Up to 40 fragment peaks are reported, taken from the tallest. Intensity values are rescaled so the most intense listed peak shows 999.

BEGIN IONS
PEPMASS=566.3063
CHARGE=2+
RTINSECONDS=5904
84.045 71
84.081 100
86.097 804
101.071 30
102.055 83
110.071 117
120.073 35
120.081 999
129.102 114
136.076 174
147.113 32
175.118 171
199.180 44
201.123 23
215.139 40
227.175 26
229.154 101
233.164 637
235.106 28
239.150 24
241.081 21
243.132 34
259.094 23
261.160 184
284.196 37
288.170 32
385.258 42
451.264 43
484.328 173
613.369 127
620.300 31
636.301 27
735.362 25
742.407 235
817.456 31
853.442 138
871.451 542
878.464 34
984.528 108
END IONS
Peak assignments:
229.154,y2 +PL
385.258,y3 +R
484.328,y4 +V
613.369,y5 +E
742.407,y6 +E
871.451,y7 +E
984.528,y8 +L
261.160,b2 +FL
853.442,y7-18
233.164,a2
215.139,internal LE-28
241.081,internal EE-18
243.132,internal LE
259.094,internal EE
84.045,Imm-E-18
86.097,Imm-L/I
102.055,Imm-E
120.081,Imm-F
Peptide call: FLEEEVRPL
ID confidence: secure
Runners-up: none in contention
Modifications: none
Precursor mass error: +0.8 ppm
Matched intensity: 79%
Bond coverage: 7 of 8
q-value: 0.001
Residues whose order the peaks leave open: P8-L9

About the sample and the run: Protein digestion was performed with trypsin. The peptides were measured on Q Exactive Plus.